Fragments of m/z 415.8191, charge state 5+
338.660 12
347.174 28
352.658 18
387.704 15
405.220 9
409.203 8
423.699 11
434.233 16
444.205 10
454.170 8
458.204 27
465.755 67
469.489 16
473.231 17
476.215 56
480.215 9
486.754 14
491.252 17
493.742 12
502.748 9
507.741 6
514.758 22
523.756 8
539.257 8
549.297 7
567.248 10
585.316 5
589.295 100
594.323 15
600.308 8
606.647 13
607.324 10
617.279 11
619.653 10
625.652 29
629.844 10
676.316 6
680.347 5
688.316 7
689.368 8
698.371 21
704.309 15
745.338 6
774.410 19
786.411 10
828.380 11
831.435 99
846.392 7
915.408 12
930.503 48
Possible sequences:
- LSGGDHIHAGTVVGK(cam)LEGDR: good, 90%
Mods: carbamidomethylation on K15; Theoretical neutral mass: 2074.0556 Da; Bonds covered: 15 of 19; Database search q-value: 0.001; From protein: Ribulose bisphosphate carboxylase large chain (rbcL, O03042); Precursor neutral mass: 2074.059 Da; Residues whose order the peaks leave open: L1-S2, G4-D5, G18-R20
Fragment ions: y5 589.295, y7 831.435, y8++ 465.755, y4 476.215, y8 930.503, y18+++ 625.652, y3 347.174, y4-H2O 458.204, b11-H2O++ 514.758, y13++ 698.371, y6 774.410, b10++ 473.231, y6++ 387.704, y11++ 594.323, y17+++ 606.647, y12++ 629.844, b6 567.248, b8++ 409.203, b11++ 523.756, y13-H2O++ 689.368, a6 539.257, y15+++ 549.297, y11-H2O++ 585.316, b7 680.347

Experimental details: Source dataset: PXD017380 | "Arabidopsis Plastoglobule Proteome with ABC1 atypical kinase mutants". This one is from Arabidopsis thaliana. Recorded for this sample: strain: Col-0; time: 2.5 weeks growth; medium: soil, 16 hour photoperiod. Peptides were produced with trypsin as the protease. Source instrument: Q Exactive.